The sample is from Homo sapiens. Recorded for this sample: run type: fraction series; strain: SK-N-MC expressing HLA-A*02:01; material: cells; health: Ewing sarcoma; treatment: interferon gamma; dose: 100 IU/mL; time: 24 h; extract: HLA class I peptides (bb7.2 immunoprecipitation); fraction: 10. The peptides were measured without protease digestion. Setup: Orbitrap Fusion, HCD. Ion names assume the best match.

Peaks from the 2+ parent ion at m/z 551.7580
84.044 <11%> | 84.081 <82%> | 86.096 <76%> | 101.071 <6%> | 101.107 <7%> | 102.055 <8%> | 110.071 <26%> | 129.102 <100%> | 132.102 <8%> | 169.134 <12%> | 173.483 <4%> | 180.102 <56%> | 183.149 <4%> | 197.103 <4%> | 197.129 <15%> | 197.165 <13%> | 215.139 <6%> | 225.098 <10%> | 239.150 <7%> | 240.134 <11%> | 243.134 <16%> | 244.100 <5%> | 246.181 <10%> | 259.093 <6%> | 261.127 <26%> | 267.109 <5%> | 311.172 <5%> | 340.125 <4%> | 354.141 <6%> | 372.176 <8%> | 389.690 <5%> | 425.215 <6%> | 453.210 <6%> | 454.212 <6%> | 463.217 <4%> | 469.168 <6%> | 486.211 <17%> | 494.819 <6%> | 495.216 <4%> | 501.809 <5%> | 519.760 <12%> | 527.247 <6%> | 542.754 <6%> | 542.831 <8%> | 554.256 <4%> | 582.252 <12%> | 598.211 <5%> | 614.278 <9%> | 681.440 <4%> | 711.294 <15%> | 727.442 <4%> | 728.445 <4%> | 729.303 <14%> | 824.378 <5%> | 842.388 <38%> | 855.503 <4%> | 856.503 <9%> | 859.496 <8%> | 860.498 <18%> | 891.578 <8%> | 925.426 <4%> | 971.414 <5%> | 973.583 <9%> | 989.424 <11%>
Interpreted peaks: 132.102: y1, 527.247: y4, 614.278: y5, 729.303: y6, 989.424: y8, 495.216: y8^2, 261.127: b2, 971.414: b8, 486.211: b8^2, 243.134: y2-H2O, 372.176: y3-H2O, 711.294: y6-H2O, 824.378: y7-H2O, 925.426: y8-CH4SO, 463.217: y8-CH4SO^2, 197.129: b2-CH4SO, 519.760: parent-CH4SO^2, 542.754: parent-H2O^2, 340.125: DSH internal, 354.141: SHE internal, 453.210: LDSH internal, 469.168: DSHE internal, 84.044: E-H2O immonium, 86.096: L/I immonium, 102.055: E immonium, 110.071: H immonium
Candidate sequences:
  LM(ox)LDSHEEL [99%]
PTMs: oxidation on M2; Elemental formula: C46H75N11O18S; Calculated monoisotopic mass: 1101.5012 Da; Mass error: +0.2 ppm; Protein: Cytoplasmic dynein 1 heavy chain 1 (DYNC1H1, Q14204); Species: Homo sapiens; Stretches of unproven order: H6-E8